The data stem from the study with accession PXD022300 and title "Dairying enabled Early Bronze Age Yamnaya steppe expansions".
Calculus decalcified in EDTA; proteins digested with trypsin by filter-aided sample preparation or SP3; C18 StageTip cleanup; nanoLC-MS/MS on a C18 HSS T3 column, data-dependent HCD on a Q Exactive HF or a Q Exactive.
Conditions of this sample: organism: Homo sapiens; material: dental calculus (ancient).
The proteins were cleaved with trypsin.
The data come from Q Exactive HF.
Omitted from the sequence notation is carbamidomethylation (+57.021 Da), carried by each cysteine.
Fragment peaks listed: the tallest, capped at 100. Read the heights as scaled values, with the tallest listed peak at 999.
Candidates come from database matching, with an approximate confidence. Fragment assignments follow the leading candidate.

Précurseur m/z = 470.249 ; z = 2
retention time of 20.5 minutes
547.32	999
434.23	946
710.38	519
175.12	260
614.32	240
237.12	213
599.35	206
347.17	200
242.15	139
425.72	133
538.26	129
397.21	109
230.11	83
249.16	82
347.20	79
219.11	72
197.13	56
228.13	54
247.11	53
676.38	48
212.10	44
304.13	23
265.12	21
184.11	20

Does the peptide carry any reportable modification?
No, there is none to report.

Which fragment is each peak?
175.12: y(1)
347.20: y(3)
434.23: y(4)
547.32: y(5)
710.38: y(6)
230.11: b(3)
397.21: y(7)-H2O^2
425.72: y(8)-H2O^2
212.10: b(3)-H2O
237.12: int. TY-CO
247.11: int. TY-H2O
265.12: int. TY

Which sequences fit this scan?
AGTYLSTAR
Estimated probability: 99%
Other contenders: none

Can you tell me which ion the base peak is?
The ion y(5) gives the peak at m/z 547.32; it corresponds to the last 5 residues (LSTAR), charge 1+.

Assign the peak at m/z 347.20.
m/z 347.20 corresponds to y(3), i.e. the last 3 residues (TAR), charge 1+.

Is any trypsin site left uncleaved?
Missed cleavages: none.

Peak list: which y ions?
y1, y3, y4, y5 and y6.